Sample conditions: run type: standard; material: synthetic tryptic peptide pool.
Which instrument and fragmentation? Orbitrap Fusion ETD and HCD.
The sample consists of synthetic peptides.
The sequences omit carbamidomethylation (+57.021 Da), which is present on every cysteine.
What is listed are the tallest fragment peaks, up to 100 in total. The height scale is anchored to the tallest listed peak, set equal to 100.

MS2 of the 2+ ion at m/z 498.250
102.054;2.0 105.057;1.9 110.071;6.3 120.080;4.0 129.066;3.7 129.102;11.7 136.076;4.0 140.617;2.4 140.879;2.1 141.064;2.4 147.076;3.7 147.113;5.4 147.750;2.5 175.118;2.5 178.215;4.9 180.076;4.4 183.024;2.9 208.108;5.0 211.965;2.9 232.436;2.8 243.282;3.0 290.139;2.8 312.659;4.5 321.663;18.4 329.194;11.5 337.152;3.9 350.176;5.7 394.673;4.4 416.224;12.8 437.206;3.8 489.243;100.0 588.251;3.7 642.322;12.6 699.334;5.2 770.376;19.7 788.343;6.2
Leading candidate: QPAGPESPGR
Confidence in the match: 99%
Elemental formula: C41H66N14O15; Calculated monoisotopic mass: 994.4832 Da; Explained intensity: 70%; Backbone bonds with an ion: 6 of 9; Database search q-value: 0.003; Peptide ends: one end was not made by the enzyme; Stretches of unproven order: Q1-P2, P5-E6, P8-G9
Annotation:
102.054 Imm-E
129.066 AG internal
175.118 y(1)
208.108 b(2)-H2O
312.659 y(6)-H2O^2
321.663 y(6)^2
329.194 y(3)
337.152 b(4)-NH3
350.176 y(7)^2
416.224 y(4)
489.243 parent-H2O^2
642.322 y(6)
699.334 y(7)
770.376 y(8)